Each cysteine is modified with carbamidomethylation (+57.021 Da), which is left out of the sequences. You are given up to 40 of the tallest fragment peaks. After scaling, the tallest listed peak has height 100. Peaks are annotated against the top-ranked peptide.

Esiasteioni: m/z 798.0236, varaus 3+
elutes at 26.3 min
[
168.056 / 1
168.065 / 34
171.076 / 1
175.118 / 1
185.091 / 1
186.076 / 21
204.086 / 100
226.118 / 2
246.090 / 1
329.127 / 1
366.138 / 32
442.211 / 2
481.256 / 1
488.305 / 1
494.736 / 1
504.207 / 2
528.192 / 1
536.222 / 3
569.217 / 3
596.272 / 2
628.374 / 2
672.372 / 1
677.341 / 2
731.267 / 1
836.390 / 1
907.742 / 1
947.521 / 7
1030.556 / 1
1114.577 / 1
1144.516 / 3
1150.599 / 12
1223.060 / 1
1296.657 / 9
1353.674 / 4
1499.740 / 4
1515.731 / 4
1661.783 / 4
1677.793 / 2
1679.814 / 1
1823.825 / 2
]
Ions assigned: 488.305 is y4, 246.090 is b2 +NM, 672.372 is b6, 329.127 is b3-H2O, 442.211 is b4-H2O, 168.065 is oxonium HexNAc-2H2O, 186.076 is oxonium HexNAc-H2O, 204.086 is oxonium HexNAc, 366.138 is oxonium HexHexNAc, 528.192 is oxonium Hex2HexNAc, 677.341 is Y2++, 947.521 is Y0, 1150.599 is Y1, 1296.657 is Y1+Fuc, 1353.674 is Y2, 1499.740 is Y2+Fuc, 1515.731 is Y3, 1677.793 is Y4
First choice: N(+1444.53)MTLLVEK, probability 90%
Chemical formula: C97H166N14O52S; Theoretical neutral mass: 2391.0496 Da; Matched intensity: 86%; Bonds covered: 3 of 7; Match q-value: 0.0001; Order taken from the database: N1-M2, T3-L4, L5-V6, E7-K8

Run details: Enzyme: trypsin. Fragmented by HCD.